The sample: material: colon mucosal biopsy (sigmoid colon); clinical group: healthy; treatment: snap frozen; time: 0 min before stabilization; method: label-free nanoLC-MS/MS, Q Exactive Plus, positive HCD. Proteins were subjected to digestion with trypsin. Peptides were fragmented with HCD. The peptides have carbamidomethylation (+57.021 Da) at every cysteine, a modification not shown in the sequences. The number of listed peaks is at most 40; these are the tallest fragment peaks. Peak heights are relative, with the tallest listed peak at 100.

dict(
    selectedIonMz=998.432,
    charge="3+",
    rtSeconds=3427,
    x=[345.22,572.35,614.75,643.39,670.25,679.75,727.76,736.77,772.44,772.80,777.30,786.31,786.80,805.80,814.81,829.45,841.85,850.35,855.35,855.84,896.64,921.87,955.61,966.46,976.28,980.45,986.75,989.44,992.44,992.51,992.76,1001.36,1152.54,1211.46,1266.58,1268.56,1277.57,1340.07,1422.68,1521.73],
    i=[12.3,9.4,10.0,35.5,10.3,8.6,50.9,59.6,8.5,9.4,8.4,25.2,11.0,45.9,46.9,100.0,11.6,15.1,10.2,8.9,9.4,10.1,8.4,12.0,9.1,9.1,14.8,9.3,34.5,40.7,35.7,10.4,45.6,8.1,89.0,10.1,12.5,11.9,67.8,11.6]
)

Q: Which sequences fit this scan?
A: {"EWGSHNCYHGEDVGVNCYGEANLGLR": "99%"}

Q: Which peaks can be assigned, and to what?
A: 345.22 is y3, 572.35 is y5, 643.39 is y6, 670.25 is b11-H2O++, 727.76 is b12-H2O++, 736.77 is b12++, 772.44 is y7, 777.30 is b13-H2O++, 786.31 is b13++, 805.80 is b14-H2O++, 814.81 is b14++, 829.45 is y8, 855.35 is b15-H2O++, 855.84 is b15-NH3++, 980.45 is y18++, 992.51 is y9, 992.76 is prec-NH3+++, 1152.54 is y10, 1211.46 is b21++, 1266.58 is y11, 1422.68 is y13, 1521.73 is y14

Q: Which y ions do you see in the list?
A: y3, y5, y6, y7, y8, y9, y10, y11, y13, y14 and y18.